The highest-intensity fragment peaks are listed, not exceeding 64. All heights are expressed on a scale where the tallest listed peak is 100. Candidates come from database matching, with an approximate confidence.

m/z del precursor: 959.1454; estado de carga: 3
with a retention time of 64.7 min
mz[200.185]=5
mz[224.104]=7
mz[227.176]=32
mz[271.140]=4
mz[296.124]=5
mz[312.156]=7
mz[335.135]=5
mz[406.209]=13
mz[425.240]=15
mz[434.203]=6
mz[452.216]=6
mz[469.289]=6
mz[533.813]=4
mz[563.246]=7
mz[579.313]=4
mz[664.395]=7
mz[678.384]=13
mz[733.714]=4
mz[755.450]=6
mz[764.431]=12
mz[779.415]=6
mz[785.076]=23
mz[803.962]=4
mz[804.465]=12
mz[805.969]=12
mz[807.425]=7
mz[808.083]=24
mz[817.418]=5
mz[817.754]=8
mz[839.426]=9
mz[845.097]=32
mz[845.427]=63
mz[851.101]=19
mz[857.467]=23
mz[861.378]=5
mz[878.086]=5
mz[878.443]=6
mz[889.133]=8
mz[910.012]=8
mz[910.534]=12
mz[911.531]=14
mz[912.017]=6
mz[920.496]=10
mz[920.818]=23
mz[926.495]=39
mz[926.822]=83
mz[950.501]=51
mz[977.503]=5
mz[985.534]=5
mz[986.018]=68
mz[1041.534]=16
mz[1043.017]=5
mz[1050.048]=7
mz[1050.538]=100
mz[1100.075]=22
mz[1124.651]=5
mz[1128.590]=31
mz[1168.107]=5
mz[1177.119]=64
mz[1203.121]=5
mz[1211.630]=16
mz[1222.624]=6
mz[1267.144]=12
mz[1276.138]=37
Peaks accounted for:
- b2, 227.176
- b4-H3PO4, 425.240
- y9++, 469.289
- y10++, 533.813
- b6-H3PO4, 579.313
- y12++, 664.395
- b7-H3PO4, 678.384
- y14++, 764.431
- b8-H3PO4, 807.425
- y16++, 857.467
- precursor-H3PO4+++, 926.495
- precursor-H3PO4+++ iso1, 926.822
- y18++, 950.501
- y19-NH3++, 977.503
- y19++, 986.018
- y20-H2O++, 1041.534
- y20++, 1050.538
- y21++, 1100.075
- y22++, 1128.590
- y23-H2O++, 1168.107
- y23++, 1177.119
- y24-H3PO4++, 1211.630
- y25-H3PO4++, 1276.138
First choice: LLES[Phospho]PGVEAGEGEAEK[Label:2H(4)]EEAGAQGR[Label:13C(6)]PLR[Label:13C(6)] [secure]
Elemental formula: C104[13C]12H188[2H]4N35O47P
Monoisotopic mass: 2874.4101 Da
Precursor mass error: +1.5 ppm
Organism: Homo sapiens
Measured neutral mass: 2874.414 Da
Residues the ladder does not order: E3-S4, G10-E11, G12-E13, A14-E15, K16-E17, A19-R27

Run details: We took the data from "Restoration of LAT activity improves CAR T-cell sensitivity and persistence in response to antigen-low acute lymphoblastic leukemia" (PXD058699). Source organism: Homo sapiens. Experimental condition: strain: Jurkat (CD22BBz CAR clone) co-incubated with NALM6; material: cells; time: 15 min co-incubation; extract: phosphopeptides (TiO2 and Fe-NTA enrichment); fraction: high pH fraction 11. Proteolysis was carried out with trypsin. Acquired on Q Exactive HF-X with HCD.